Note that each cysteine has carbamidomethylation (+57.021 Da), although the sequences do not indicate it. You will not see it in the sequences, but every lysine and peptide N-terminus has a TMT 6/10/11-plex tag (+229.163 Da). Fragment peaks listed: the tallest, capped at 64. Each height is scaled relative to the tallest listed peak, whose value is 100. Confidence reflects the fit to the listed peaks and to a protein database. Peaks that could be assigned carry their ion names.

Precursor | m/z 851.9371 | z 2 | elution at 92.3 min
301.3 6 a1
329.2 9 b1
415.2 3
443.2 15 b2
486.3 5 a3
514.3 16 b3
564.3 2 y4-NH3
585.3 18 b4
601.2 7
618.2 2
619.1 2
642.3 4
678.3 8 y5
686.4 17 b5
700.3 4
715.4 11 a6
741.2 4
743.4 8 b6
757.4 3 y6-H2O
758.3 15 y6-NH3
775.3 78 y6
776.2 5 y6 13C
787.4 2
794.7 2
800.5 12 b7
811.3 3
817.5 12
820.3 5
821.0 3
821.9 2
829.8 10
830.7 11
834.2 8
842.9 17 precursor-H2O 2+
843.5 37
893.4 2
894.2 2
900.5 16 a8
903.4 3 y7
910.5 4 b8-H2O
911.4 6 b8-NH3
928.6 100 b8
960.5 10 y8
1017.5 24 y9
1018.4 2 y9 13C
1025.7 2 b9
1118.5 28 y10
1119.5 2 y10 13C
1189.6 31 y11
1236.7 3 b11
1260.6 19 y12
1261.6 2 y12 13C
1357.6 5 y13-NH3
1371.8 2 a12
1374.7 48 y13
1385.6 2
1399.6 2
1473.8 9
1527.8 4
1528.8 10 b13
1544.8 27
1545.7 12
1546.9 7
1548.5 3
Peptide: VNAATGGQPPNYER
How sure: 99%
Also possible: n/a
Formula: C70[13C]4H116N21[15N]O24; Error: -2.4 ppm; Bonds covered: 11 of 13; Order not fixed by the main ion series: P10-N11, Y12-E13

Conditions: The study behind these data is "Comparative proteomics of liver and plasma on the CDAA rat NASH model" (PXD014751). Sample organism: Rattus norvegicus. Experimental condition: strain: Han Wistar (RjHan:WI); time: 12 weeks on diet; diet: CDAA and CSAA animals mixed in one TMT plex. Proteins were subjected to digestion with trypsin. Run on Orbitrap Fusion Lumos, fragmented with CID. Fragments were measured at unit resolution, so match them within 0.5 m/z.